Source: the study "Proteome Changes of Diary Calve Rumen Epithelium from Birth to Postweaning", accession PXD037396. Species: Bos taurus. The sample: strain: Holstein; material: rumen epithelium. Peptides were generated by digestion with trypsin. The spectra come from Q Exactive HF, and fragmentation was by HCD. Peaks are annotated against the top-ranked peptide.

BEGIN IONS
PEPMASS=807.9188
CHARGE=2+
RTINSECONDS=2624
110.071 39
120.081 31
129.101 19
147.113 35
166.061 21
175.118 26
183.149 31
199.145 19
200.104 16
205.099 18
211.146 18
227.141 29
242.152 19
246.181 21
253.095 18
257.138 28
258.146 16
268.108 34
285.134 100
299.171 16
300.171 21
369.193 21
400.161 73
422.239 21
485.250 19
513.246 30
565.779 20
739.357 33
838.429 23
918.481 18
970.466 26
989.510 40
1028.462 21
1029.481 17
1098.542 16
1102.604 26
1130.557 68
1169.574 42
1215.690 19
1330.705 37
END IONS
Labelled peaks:
y1 +K: 147.11
y2 +V: 246.18
y9: 989.51
y10 +I: 1102.60
y11 +I: 1215.69
y12 +D: 1330.71
b2 +FH: 285.13
b3 +D: 400.16
b4 +I: 513.25
b9: 1028.46
y1-H2O: 129.10
a2: 257.14
a4: 485.25
VV internal: 199.15
HD internal: 253.10
imm. H: 110.07
imm. F: 120.08
Best candidate: FHDIISDAEIEVVK - secure, 99%
Mods: none
Chemical formula: C73H115N17O24
Bond coverage: 7 of 13
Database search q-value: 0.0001
Protein's organism: Bos taurus
Measured neutral mass: 1613.823 Da